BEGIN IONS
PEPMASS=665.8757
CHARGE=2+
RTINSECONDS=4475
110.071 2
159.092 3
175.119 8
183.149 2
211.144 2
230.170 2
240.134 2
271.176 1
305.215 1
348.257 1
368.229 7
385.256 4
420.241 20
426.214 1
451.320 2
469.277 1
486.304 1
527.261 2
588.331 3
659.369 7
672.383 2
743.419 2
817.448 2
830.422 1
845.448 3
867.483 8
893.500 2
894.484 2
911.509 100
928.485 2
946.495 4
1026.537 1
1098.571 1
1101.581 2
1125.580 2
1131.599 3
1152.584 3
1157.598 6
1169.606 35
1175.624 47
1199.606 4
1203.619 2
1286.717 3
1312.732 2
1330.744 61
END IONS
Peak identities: 175.119 = y(1); 385.256 = y(3); 486.304 = y(4); 672.383 = y(5); 743.419 = y(6); 911.509 = y(8); 420.241 = b(1); 588.331 = b(3); 659.369 = b(4); 845.448 = b(5); 946.495 = b(6); 271.176 = y(2)-NH3; 368.229 = y(3)-NH3; 469.277 = y(4)-NH3; 893.500 = y(8)-H2O; 894.484 = y(8)-NH3; 928.485 = b(6)-H2O; 817.448 = a(5); 1330.744 = p; 183.149 = internal PL-CO; 211.144 = internal PL; 240.134 = internal PAA; 426.214 = internal PAAW; 527.261 = internal PAAWT; 159.092 = immonium W; 305.215 = whole tag
Peptide call: (+304.21)-DPAAWTPLR
P(correct): 0.99
Modified residues: a TMTpro tag on the N-terminus
Mass error: +0.2 ppm
Explained intensity: 66%
Source protein: Hyaluronan and proteoglycan link protein 4 (Hapln4, A0ABK0LGA2)
Location: 500-508
Organism: Rattus norvegicus

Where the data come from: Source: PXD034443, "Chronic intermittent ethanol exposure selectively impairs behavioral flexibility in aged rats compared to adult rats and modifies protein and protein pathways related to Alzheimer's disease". Sample from Rattus norvegicus. Proteolysis was carried out with trypsin. The mass spectrometer used for acquisition was Q Exactive HF.